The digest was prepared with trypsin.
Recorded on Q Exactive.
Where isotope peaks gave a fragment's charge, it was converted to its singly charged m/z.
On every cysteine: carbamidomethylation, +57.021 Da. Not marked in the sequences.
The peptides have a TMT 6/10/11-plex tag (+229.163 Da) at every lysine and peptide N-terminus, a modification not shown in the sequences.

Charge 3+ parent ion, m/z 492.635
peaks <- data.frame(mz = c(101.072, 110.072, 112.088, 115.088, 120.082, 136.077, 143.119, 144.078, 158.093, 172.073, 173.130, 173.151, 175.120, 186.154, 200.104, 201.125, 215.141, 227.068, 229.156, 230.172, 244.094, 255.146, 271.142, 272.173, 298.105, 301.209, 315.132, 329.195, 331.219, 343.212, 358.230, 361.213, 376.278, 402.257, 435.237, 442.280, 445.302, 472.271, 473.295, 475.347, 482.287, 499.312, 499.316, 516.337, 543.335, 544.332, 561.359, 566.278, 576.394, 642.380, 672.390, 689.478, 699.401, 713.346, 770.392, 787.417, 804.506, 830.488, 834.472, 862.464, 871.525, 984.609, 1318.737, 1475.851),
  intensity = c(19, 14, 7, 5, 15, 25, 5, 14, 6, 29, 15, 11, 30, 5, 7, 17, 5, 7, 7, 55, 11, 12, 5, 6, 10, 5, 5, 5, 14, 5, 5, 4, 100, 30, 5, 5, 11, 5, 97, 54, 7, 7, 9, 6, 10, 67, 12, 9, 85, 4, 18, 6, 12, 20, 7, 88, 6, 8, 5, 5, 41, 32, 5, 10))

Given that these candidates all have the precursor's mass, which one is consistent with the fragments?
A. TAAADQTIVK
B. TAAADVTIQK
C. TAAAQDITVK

Result: C, TAAAQDITVK. Matched b and y ion counts: 8 for A, 5 for B and 11 for C.

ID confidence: high, 99%
Peak annotations:
376.278 → y1+
473.295 → b3+
787.417 → b6+
576.394 → y3+
544.332 → b4+
230.172 → cleaved tag
475.347 → y2+
402.257 → b2+
101.072 → Imm-Q
672.390 → b5+
201.125 → internal-TV
173.130 → internal-TV-CO
331.219 → b1+
445.302 → a3+
244.094 → internal-QD
200.104 → internal-AQ
770.392 → b6-NH3+
689.478 → y4+
516.337 → a4+
804.506 → y5+
215.141 → internal-IT
315.132 → internal-AQD
271.142 → internal-AAQ